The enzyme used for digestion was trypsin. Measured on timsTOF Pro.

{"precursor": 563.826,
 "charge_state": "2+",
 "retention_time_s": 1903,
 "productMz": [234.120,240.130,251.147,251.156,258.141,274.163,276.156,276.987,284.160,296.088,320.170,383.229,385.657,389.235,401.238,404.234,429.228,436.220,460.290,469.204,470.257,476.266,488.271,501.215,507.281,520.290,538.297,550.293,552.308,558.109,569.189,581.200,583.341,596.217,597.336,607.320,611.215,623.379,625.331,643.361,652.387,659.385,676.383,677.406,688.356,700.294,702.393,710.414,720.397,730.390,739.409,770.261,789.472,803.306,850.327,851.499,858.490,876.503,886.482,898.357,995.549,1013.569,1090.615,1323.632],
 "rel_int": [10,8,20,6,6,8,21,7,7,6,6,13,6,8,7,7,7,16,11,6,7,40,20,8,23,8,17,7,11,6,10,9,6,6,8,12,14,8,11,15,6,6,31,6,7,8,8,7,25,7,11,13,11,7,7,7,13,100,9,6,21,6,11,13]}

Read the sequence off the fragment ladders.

Since the precursor at m/z 563.826 has charge 2+, its neutral mass is 1125.637 Da.

y ladder from the C-terminus, baseline water + proton = 19.018:
y2 276.156: +257.138 = tentatively E + K, or R + T, order unknown
y3 389.235: +113.079 = L/I
y4 476.266: +87.031 = S
y6 676.383: +200.117 = tentatively L/I + S, or T + V, order unknown
y7 789.472: +113.089 = L/I
y8 876.503: +87.031 = S
y9 1013.569: +137.066 = H
Whole peptide (MH+) minus the last y ion: 113.08 = L/I

b ladder, read from the N-terminal end, beginning with a proton (1.007):
b2 251.147: +250.140 = tentatively H + L/I, order unknown
b(n) 552.308: +301.161 = a stretch of undetermined residues
b(n) 851.499: +299.191 = a stretch of undetermined residues
(MH+ - H2O) less the final b ion: 257.14 = tentatively A + W, or E + K, or R + T, order unknown

Joining the ladders at b 552.308 and y 676.383: 101.04 = T
Joining the ladders at b 552.308 and y 476.266: 99.08 = V

Result: LHSLTVSL<257.138>, incomplete where a mass is shown. I and L are not distinguished.

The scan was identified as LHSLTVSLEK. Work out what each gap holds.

EK accounts for the 257.138 gap (calc. 257.138).
Peptide mass: 1125.639 Da (calculated).

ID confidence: 99%
Labelled peaks: [(276.156, "y2"), (389.235, "y3"), (476.266, "y4"), (676.383, "y6"), (789.472, "y7"), (876.503, "y8"), (1013.569, "y9"), (507.281, "y9 2+"), (251.147, "b2"), (552.308, "b5"), (851.499, "b8"), (258.141, "y2-H2O"), (858.490, "y8-H2O"), (995.549, "y9-H2O"), (320.170, "b3-H2O"), (720.397, "b7-H2O"), (401.238, "int. SLTV"), (429.228, "int. VSLE")]